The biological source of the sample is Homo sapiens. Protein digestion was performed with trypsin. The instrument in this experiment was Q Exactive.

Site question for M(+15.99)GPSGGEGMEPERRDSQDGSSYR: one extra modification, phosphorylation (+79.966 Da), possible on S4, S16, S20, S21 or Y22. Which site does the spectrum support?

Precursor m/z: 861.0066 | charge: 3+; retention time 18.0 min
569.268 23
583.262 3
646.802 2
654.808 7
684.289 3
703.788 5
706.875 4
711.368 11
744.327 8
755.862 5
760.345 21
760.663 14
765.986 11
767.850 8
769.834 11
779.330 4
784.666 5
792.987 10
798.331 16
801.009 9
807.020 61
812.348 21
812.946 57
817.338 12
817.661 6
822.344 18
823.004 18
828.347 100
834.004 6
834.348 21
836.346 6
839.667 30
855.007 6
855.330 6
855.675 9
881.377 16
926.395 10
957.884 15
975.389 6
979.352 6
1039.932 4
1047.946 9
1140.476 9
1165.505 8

The site is S16: M(+15.99)GPSGGEGMEPERRDS(+79.97)QDGSSYR. S16 fits y5 at 569.268, y6 at 684.289 and y7 at 812.348; the alternative, S20, fails to. Supporting ion data: y5 at 569.268, y6 at 684.289 and y7 at 812.348. Fit: S16, not S21. y5 at 569.268, y6 at 684.289 and y7 at 812.348 can be explained by S16 but not by Y22.

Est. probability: 0.95
Fragment annotation: y5 (569.268) | y11-H3PO4^2 (654.808) | y6 (684.289) | y11^2 (703.788) | b14^2 (744.327) | y13-H3PO4^2 (767.850) | y21^3 (792.987) | y7 (812.348) | parent-H3PO4^3 (828.347) | b16-H3PO4^2 (836.346) | parent-H2O^3 (855.007) | parent-NH3^3 (855.330) | y14^2 (881.377) | y16-H3PO4^2 (926.395) | b18-H3PO4^2 (957.884) | y16^2 (975.389) | y8 (979.352) | y17^2 (1039.932) | y19-H3PO4^2 (1047.946) | y20^2 (1140.476)